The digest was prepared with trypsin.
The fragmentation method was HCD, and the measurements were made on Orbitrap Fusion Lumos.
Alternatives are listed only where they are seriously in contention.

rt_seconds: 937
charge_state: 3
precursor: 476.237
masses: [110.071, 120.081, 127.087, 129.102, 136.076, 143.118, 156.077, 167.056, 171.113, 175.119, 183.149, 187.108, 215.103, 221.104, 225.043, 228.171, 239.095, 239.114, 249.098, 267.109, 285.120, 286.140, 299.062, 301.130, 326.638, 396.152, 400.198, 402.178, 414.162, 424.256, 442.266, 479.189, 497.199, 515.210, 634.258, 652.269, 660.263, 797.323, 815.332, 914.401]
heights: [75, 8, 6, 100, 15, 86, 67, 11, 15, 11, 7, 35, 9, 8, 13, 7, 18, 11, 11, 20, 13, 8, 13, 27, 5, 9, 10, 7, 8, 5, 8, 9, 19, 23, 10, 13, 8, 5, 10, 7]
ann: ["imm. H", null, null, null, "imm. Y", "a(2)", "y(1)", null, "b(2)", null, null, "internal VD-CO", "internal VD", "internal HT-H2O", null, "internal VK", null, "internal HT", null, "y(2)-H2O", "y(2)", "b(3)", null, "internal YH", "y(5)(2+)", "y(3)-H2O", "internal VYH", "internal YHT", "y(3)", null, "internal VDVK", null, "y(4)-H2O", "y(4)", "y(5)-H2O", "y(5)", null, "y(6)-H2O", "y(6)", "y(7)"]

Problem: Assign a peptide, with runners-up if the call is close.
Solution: AVDVKVYHTEEH
P(correct): 0.99
Lower-ranked matches: none

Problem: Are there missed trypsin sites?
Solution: After K5; 1 in total.

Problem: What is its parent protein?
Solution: Hemocyanin subunit 2 (A0A0U1ZZD3), residues 559 to 570.

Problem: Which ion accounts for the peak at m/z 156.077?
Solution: m/z 156.077 is y(1): the last residue (H), charge 1+.

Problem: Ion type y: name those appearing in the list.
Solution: y1, y2, y3, y4, y5, y6 and y7.